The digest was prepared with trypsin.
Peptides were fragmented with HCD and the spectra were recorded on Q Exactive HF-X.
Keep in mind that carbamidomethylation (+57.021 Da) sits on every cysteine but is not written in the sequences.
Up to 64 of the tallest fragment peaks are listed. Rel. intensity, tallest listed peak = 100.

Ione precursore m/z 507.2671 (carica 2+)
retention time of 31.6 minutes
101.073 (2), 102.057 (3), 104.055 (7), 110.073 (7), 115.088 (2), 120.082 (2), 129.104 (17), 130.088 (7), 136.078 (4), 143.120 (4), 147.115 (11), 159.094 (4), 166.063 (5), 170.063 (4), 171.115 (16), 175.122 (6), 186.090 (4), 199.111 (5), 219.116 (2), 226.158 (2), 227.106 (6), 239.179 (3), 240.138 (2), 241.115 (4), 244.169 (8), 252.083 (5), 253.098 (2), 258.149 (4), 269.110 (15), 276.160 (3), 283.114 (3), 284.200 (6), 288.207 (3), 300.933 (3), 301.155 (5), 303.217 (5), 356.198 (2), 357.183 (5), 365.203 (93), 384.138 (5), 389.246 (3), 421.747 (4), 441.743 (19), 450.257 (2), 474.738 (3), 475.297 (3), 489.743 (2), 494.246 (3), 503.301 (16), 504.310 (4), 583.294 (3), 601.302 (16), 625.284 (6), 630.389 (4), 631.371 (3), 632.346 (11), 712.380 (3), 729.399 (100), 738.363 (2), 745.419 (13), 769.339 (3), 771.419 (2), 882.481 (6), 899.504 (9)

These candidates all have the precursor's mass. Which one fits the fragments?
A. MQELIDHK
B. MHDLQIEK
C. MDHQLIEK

B, i.e. MHDLQIEK. Number of matched b and y ions: 3 for A, 11 for B and 9 for C.

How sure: 99%
Fragment assignments: 441.743 -> y7++ | 129.104 -> y1-H2O | 269.110 -> b2 | 745.419 -> y6 | 147.115 -> y1 | 130.088 -> y1-NH3 | 110.073 -> imm(H) | 104.055 -> imm(M) | 625.284 -> b5 | 882.481 -> y7 | 357.183 -> internal DLQ | 384.138 -> b3 | 241.115 -> a2 | 258.149 -> y2-H2O | 630.389 -> y5 | 276.160 -> y2 | 389.246 -> y3 | 494.246 -> internal HDLQ | 102.057 -> imm(E) | 101.073 -> imm(Q) | 738.363 -> b6